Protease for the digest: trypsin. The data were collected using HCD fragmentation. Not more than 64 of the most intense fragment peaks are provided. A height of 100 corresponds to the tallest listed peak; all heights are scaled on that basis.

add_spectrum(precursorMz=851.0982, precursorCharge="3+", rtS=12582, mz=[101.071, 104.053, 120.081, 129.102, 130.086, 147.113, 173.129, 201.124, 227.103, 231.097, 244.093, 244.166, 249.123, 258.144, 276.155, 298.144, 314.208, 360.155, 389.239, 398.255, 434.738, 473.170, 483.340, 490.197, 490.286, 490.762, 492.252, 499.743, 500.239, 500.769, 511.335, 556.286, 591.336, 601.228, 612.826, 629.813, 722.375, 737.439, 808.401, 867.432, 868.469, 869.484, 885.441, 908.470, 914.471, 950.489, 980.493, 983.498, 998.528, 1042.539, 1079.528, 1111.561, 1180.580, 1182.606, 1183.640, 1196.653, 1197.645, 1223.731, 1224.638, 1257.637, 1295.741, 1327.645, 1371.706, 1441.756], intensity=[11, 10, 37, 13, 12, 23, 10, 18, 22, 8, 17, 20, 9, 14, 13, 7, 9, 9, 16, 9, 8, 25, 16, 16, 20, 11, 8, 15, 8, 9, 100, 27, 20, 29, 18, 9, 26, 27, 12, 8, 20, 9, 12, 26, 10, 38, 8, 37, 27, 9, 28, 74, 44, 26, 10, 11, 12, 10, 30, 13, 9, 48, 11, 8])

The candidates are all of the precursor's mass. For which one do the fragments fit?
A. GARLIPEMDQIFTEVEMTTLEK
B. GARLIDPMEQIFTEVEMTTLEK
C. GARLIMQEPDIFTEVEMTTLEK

Choose A, GARLIPEMDQIFTEVEMTTLEK.

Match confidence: near certain, 99%
What each peak is: b5+ 511.335; b10+ 1111.561; y11+ 1327.645; y10+ 1180.580; y8+ 950.489; immonium F 120.081; b9+ 983.498; b11+ 1224.638; int(PEMDQ) 601.228; y9+ 1079.528; b10++ 556.286; b7+ 737.439; y6+ 722.375; int(PEMD) 473.170; y1+ 147.113; int(PE) 227.103; y4+ 490.286; b8+ 868.469; y5+ 591.336; b11++ 612.826; int(DQ) 244.093; a5+ 483.340; y3+ 389.239; y2-H2O+ 258.144; y2+ 276.155; y1-H2O+ 129.102; y1-NH3+ 130.086; a11+ 1196.653; a2+ 101.071; b12+ 1371.706; immonium M 104.053; int(FT) 249.123; b4+ 398.255; b9++ 492.252; b8++ 434.738; int(TE) 231.097